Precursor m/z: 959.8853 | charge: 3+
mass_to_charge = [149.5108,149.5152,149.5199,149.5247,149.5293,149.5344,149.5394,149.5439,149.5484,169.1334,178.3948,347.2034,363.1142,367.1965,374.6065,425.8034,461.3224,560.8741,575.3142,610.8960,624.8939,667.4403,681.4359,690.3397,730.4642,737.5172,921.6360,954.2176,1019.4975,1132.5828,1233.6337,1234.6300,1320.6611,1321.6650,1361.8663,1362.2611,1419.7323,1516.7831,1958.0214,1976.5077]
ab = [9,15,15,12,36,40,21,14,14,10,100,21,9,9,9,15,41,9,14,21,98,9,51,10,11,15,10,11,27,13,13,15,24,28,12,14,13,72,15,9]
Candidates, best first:
#1 (tmtpro)-K(tmtpro)LAPTEIPVSTISIEDLDATR, confident, 99%
Matched intensity: 56%; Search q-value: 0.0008; Protein's organism: Saccharomyces cerevisiae; Termini: one end was not made by the enzyme
Fragment annotation:
ion	m/z
y3	347.20
b2^2+	425.80
b3^2+	461.32
y5	575.31
b6^2+	624.89
b7^2+	681.44
y6	690.34
b1	737.52
b3	921.64
parent-NH3^3+	954.22
y9	1019.50
y10	1132.58
y11	1233.63
y11 M+1	1234.63
y12	1320.66
y12 M+1	1321.67
b7	1361.87
y13	1419.73
y14	1516.78

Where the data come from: The sample originates from Saccharomyces cerevisiae. The study profiles proteome and phosphoproteome changes during S-phase progression and mitotic arrest in budding yeast. Triplicate cultures were synchronized in G1 with alpha factor and released into fresh medium (harvested at 30 and 40 min, early and late S-phase) or into nocodazole (harvested at 90 min, mitotic arrest). Samples were multiplexed with TMT isobaric tags. Cells harvested by centrifugation, rinsed with 20% TCA, digested, TMT-labelled and multiplexed; proteome and phosphopeptide-enriched fractions analysed on Orbitrap Fusion Lumos and Orbitrap Eclipse. Sample conditions: strain: W303; material: cells; genotype: wild type; medium: YEPD (yeast extract, peptone, glucose); method: TMT isobaric labelling. For digestion, trypsin was used. MS2 fragmentation method: HCD.